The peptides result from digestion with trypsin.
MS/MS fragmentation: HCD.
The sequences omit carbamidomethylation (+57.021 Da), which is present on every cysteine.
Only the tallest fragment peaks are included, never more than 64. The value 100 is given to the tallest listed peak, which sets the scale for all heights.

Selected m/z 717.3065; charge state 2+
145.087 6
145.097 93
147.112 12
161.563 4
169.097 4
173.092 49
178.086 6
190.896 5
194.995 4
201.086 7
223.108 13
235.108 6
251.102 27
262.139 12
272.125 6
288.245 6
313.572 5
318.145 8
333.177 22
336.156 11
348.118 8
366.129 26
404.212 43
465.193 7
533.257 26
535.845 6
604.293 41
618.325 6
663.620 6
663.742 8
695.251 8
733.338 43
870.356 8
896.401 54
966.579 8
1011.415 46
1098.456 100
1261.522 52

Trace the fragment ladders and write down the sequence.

With m/z 717.3065 and charge 2+, the precursor has a neutral mass of 1432.598 Da.

y series, read from the C-terminus, starting from water plus a proton (19.018):
y1 147.112: +128.094 = K
y2 262.139: +115.027 = D
y3 333.177: +71.038 = A
y4 404.212: +71.035 = A
y5 533.257: +129.045 = E
y6 604.293: +71.036 = A
y7 733.338: +129.045 = E
y8 896.401: +163.063 = Y
y9 1011.415: +115.014 = D
y10 1098.456: +87.041 = S
y11 1261.522: +163.066 = Y
Beyond the last y ion, up to the whole peptide (MH+): 172.08 = perhaps A + T (order unknown)

b-ion ladder, read starting at the N-terminus, from a single proton (1.007):
b2 173.092: +172.085 = perhaps A + T (order unknown)
b3 336.156: +163.064 = Y

Together the steps give (172.085 Da)YSDYEAEAADK, with each open stretch written as its mass.

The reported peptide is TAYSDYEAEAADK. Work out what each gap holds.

172.085: TA, 172.085 by calculation
The peptide's calculated mass is 1432.599 Da.

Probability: 99%
Peak assignments:
mz,ion
1098.46,y10+
145.10,a2+
896.40,y8+
1261.52,y11+
173.09,b2+
1011.42,y9+
733.34,y7+
404.21,y4+
604.29,y6+
251.10,internal-YS
366.13,internal-YSD
533.26,y5+
333.18,y3+
223.11,internal-YS-CO
147.11,y1+
262.14,y2+
336.16,b3+
348.12,internal-YSD-H2O
318.15,b3-H2O+
201.09,internal-EA
272.13,internal-AEA
235.11,internal-AY